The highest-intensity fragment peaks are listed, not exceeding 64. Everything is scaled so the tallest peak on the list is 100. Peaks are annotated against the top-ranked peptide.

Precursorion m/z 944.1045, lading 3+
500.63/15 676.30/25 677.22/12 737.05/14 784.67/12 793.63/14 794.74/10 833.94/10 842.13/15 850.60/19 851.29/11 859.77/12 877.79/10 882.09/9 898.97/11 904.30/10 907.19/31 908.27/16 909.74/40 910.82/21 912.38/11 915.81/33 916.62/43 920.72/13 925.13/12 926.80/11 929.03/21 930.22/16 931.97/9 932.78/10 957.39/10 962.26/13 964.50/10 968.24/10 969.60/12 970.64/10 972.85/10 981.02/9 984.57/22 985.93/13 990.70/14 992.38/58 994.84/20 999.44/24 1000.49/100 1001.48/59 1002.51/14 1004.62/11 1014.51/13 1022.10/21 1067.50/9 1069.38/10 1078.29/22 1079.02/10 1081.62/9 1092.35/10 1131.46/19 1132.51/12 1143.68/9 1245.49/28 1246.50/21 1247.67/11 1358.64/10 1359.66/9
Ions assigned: 676.30 (y5) | 1000.49 (y8 +PNL) | 1131.46 (y9 +M) | 1245.49 (y10 +N) | 1358.64 (y11 +L) | 1067.50 (b9) | 737.05 (b12++ +YEI) | 793.63 (b13++ +L) | 850.60 (b14++ +N) | 915.81 (b15++ +M) | 964.50 (b16++ +P) | 1078.29 (b18++ +NL) | 907.19 (b15-H2O++) | 677.22 (y5 13C) | 1001.48 (y8 13C) | 1132.51 (y9 13C) | 1246.50 (y10 13C)
First choice: FN[+0.9840]KDQQSAFYEILNMPNLN[+0.9840]EEQR - outside chance, 35%; else FNKDQ[+0.9840]QSAFYEILNMPNLN[+0.9840]EEQR - outside chance, 10%; else FNKDQQ[+0.9840]SAFYEILNMPNLN[+0.9840]EEQR - outside chance, 10%; else FN[+0.9840]KDQQSAFYEILNMPNLNEEQ[+0.9840]R - outside chance, 10%
Localization is not certain.
Neutral mass: 2829.292 Da

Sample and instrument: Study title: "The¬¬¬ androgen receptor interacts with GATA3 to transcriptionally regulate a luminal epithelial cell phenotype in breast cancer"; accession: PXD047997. The analysed material came from Homo sapiens. Experimental condition: material: breast cancer cell line chromatin; extract: chromatin immunoprecipitation (RIME). Protease: trypsin. MS/MS on LTQ Orbitrap Velos, fragmentation by CID. Fragment masses are of low resolution, good to about 0.5 m/z.